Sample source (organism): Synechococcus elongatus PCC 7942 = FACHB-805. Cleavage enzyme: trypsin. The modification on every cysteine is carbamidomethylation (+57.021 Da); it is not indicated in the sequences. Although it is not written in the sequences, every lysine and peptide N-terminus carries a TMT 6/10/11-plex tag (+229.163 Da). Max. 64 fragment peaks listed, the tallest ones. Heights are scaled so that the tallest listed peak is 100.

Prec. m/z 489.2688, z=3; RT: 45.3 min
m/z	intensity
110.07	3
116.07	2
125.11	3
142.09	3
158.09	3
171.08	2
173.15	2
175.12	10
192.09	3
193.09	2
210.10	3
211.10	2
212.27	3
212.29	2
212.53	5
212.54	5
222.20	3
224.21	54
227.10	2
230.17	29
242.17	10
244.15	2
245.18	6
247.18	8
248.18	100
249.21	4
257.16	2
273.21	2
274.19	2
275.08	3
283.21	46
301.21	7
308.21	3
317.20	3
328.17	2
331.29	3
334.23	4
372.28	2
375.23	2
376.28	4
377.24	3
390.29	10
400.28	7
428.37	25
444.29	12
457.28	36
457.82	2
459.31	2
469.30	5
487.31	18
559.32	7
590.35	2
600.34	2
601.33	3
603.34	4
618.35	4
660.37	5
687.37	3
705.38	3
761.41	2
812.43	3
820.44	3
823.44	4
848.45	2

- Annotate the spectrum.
  175.12: y1+
274.19: y2+
444.29: y4+
559.32: y5+
660.37: y6+
761.41: y7+
848.45: y8+
301.21: b1+
400.28: b2+
487.31: b3+
618.35: b4+
705.38: b5+
158.09: y1-NH3+
257.16: y2-NH3+
469.30: b3-H2O+
600.34: b4-H2O+
687.37: b5-H2O+
273.21: a1+
372.28: a2+
459.31: a3+
590.35: a4+
230.17: whole tag

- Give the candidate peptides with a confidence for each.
  AVSMSTTDGLVR
Match probability: 99%

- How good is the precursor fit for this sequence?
  With a calculated m/z of 489.2676, the error comes to +2.5 ppm.

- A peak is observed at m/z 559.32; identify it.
  The ion observed at m/z 559.32 is y5+. It represents the last 5 residues (DGLVR), charge 1+.